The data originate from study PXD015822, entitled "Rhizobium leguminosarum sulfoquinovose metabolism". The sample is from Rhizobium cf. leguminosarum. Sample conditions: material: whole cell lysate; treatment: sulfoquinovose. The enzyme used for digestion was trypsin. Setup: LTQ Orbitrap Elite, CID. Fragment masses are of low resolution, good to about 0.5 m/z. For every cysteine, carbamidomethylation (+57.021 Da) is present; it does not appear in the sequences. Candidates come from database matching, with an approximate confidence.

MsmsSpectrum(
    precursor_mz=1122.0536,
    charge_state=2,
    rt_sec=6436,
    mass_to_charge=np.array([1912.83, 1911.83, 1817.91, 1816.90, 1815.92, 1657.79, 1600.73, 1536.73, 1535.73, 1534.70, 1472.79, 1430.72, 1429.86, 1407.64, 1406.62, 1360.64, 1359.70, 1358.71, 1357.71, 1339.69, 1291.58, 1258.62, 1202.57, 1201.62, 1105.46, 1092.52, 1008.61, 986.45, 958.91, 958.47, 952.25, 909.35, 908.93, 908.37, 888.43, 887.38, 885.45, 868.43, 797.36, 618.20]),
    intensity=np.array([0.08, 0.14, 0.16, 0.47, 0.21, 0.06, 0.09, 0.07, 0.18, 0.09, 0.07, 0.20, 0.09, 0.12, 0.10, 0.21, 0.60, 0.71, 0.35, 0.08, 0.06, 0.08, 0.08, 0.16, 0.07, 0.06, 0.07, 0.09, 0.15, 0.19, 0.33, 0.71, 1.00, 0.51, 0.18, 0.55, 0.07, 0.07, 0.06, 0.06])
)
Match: DNVVPAIQDAEN[Deamidated]CVVTAIASR (confidence 60%)
Observed mass: 2242.093 Da
Peaks accounted for: 908.93 (y17++); 952.25 (b9); 1815.92 (y17); 958.47 (y9-H2O or y18++); 1406.62 (y13); 1534.70 (y14); 1291.58 (y12); 618.20 (y6)